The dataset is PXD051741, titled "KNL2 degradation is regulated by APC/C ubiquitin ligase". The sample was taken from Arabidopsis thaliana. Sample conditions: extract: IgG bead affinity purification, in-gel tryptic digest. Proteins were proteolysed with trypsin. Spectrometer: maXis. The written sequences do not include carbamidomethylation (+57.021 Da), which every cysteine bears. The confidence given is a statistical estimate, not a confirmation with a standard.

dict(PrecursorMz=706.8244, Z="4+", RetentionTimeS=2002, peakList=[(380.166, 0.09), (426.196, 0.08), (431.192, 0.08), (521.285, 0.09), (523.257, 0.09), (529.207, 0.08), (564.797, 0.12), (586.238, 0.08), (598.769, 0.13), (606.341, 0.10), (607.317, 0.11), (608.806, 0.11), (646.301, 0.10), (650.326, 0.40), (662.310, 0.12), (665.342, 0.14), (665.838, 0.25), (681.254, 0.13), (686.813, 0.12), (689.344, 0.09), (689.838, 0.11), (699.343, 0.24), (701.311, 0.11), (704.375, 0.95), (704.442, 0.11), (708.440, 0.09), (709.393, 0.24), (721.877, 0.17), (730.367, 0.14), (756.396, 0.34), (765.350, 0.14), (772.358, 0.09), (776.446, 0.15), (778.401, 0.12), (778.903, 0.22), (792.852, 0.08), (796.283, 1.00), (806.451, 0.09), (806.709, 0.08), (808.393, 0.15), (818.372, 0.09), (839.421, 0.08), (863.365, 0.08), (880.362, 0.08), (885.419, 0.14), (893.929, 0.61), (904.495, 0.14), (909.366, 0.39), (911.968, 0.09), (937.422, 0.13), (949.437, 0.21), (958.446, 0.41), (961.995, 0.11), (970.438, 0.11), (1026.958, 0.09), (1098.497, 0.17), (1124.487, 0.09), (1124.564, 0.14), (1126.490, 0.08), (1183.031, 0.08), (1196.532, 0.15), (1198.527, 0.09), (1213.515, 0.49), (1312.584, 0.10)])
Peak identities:
606.341: y5
776.446: y7
904.495: y8
521.285: y9++
564.797: y10++
665.342: y12++
721.877: y13++
778.903: y14++
893.929: y16++
958.446: y17++
380.166: b3
681.254: b6
796.283: b7
909.366: b8
885.419: y16-NH3++
949.437: y17-H2O++
What it could be:
1. HQNEDGDLEDDNINSSHQGINFAVR	90%
Matched intensity: 36%
Backbone bonds with an ion: 13 of 24
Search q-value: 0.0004
Observed mass: 2823.268 Da
Order not shown by the fragments: H1-N3, E4-G6, N14-S15, G19-I20, N21-R25